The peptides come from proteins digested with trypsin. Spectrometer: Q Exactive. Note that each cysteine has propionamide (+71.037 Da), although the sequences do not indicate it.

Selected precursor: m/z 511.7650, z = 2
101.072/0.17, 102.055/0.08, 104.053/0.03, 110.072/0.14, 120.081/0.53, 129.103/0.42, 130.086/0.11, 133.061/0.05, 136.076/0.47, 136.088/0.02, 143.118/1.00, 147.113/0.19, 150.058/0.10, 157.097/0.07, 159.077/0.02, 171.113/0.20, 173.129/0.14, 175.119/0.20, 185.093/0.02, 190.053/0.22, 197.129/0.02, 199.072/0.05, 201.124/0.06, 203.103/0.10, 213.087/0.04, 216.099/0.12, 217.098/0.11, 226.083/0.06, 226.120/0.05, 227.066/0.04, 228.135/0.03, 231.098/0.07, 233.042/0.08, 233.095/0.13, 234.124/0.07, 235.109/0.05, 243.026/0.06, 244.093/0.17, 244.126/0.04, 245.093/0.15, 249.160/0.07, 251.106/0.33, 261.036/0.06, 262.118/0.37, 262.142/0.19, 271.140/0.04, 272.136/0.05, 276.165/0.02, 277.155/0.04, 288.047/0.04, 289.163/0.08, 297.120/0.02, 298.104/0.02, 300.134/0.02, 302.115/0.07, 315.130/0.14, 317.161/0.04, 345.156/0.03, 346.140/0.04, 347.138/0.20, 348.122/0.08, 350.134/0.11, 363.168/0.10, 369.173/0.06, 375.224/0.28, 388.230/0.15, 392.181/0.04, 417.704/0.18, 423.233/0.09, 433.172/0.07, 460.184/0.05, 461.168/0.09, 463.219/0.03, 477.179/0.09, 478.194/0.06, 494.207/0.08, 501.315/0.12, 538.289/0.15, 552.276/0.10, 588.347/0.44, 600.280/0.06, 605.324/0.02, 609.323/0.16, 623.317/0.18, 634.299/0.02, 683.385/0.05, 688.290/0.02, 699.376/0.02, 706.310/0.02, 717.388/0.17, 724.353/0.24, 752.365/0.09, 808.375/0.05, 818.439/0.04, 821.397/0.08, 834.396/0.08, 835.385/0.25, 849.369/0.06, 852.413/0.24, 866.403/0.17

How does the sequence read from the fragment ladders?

Charge 2+ and m/z 511.7650 put the neutral mass of the precursor at 1021.515 Da.

y ladder as read from the C-terminus, with water plus a proton (19.018) as the base:
y1 147.113: +128.095 = K
y2 262.142: +115.029 = D
y3 375.224: +113.082 = L/I
y4 538.289: +163.065 = Y
y5 609.323: +71.034 = A
y6 724.353: +115.030 = D
y7 852.413: +128.060 = Q
Final y -> MH+: 170.11 = a gap that fits A + V, or G + L/I (order open)

These singly charged ions give only part of the sequence: [gap 170.11]QDAYLDK. Each L may be isoleucine.

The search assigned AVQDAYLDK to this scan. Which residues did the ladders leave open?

Gap 170.11 -> AV (170.106)
Peptide mass: 1021.508 Da (calculated).

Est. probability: 99%
Ions assigned:
143.118,a2
136.076,imm Y
129.103,y1-H2O
375.224,y3
835.385,y7-NH3
852.413,y7
724.353,y6
171.113,b2
147.113,y1
262.142,y2
417.704,y7-H2O²⁺
101.072,imm Q
609.323,y5
538.289,y4
315.130,int QDA
350.134,int DAY
130.086,y1-NH3
834.396,y7-H2O
478.194,int QDAY
392.181,int YLD
463.219,int DAYL